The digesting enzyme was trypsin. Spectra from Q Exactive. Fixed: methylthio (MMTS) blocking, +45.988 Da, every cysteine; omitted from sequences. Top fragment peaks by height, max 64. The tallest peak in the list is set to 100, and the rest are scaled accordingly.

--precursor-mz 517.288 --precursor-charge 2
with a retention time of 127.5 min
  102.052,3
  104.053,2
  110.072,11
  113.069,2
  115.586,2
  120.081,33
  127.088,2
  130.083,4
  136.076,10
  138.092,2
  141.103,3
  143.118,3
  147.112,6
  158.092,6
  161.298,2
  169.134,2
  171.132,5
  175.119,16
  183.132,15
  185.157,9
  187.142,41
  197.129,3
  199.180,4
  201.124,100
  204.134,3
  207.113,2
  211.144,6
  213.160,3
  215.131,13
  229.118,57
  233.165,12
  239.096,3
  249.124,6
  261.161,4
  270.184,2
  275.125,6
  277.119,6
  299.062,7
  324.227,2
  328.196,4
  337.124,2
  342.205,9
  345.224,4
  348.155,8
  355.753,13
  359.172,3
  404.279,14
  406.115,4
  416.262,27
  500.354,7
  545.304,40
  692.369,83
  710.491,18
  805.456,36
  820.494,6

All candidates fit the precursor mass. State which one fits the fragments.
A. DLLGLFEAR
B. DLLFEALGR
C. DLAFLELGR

B: DLLFEALGR. The b and y ion matches total 5 for A, 8 for B and 4 for C.

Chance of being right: 99%
Assignments: 120.081 is immonium F, 158.092 is y1-NH3, 175.119 is y1, 201.124 is a2, 229.118 is b2, 233.165 is LF-CO internal, 249.124 is FE-CO internal, 261.161 is LF internal, 277.119 is FE internal, 328.196 is y3-NH3, 342.205 is b3, 345.224 is y3, 348.155 is FEA internal, 416.262 is y4, 545.304 is y5, 692.369 is y6, 805.456 is y7